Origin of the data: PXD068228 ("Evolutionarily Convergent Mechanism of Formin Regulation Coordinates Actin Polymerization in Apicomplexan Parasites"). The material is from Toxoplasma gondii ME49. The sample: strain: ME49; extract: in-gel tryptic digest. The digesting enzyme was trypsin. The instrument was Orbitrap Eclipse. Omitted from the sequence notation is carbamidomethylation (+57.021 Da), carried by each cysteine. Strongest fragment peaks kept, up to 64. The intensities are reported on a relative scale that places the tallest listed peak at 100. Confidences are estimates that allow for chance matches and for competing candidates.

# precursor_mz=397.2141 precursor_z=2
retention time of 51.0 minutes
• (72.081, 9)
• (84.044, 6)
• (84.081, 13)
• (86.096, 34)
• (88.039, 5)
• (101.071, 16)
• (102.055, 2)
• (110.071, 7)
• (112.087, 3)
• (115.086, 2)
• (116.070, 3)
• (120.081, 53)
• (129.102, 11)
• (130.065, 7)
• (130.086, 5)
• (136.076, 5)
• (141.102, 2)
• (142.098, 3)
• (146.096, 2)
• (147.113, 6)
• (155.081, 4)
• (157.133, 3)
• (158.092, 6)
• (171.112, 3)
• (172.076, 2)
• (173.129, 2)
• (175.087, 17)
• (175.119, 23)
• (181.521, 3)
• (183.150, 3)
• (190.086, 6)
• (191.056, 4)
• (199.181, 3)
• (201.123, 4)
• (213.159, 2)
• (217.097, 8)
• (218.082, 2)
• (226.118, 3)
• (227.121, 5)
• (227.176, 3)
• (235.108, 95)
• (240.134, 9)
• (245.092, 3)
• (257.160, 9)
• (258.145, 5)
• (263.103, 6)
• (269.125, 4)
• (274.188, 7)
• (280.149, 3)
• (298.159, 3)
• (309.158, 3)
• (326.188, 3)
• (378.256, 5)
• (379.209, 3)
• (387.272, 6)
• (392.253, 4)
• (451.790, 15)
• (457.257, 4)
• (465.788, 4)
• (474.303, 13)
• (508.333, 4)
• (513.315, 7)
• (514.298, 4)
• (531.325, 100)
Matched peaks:
| m/z | ion |
|---|---|
| 72.081 | imm. V |
| 86.096 | imm. L/I |
| 88.039 | a1 |
| 112.087 | imm. R-NH3 |
| 120.081 | imm. F |
| 158.092 | y1-NH3 |
| 173.129 | int. SL-CO |
| 175.119 | y1 |
| 201.123 | int. SL |
| 213.159 | int. LV |
| 235.108 | a2 |
| 240.134 | int. GSL-H2O |
| 245.092 | b2-H2O |
| 257.160 | y2-NH3 |
| 258.145 | int. GSL |
| 263.103 | b2 |
| 274.188 | y2 |
| 387.272 | y3 |
| 474.303 | y4 |
| 513.315 | y5-H2O |
| 514.298 | y5-NH3 |
| 531.325 | y5 |
Suggested sequence: DFGSLVR [0.98]
PTMs: none
Molecular formula: C35H56N10O11
Precursor mass error: +0.8 ppm
Bonds covered: 5 of 6
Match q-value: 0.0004
Residues whose order the peaks leave open: D1-F2